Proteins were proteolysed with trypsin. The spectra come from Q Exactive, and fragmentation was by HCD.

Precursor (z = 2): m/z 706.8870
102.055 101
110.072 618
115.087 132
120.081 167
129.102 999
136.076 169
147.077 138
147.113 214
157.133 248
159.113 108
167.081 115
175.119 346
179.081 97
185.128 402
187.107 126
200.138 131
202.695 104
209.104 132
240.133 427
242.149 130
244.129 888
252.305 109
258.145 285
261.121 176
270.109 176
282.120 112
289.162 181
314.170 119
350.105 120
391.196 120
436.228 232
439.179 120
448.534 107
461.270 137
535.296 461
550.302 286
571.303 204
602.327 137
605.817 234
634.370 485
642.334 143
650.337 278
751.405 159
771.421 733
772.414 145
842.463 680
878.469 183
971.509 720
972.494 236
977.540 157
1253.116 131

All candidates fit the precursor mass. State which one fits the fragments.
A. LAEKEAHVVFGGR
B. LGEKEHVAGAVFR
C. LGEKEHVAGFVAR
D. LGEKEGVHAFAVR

Best fit: A
Match counts for b and y ions: 16 for A, 2 for B, 2 for C and 2 for D.

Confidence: 99%
Fragment matches:
* 102.055 = imm. E
* 110.072 = imm. H
* 120.081 = imm. F
* 157.133 = a2
* 175.119 = y1
* 185.128 = b2
* 209.104 = internal AH
* 240.133 = internal EK-H2O
* 258.145 = internal EK
* 289.162 = y3
* 314.170 = b3
* 436.228 = y4
* 535.296 = y5
* 550.302 = y10²⁺
* 571.303 = b5
* 605.817 = y11-H2O²⁺
* 634.370 = y6
* 642.334 = b6
* 650.337 = y12²⁺
* 771.421 = y7
* 842.463 = y8
* 878.469 = b8
* 971.509 = y9
* 977.540 = b9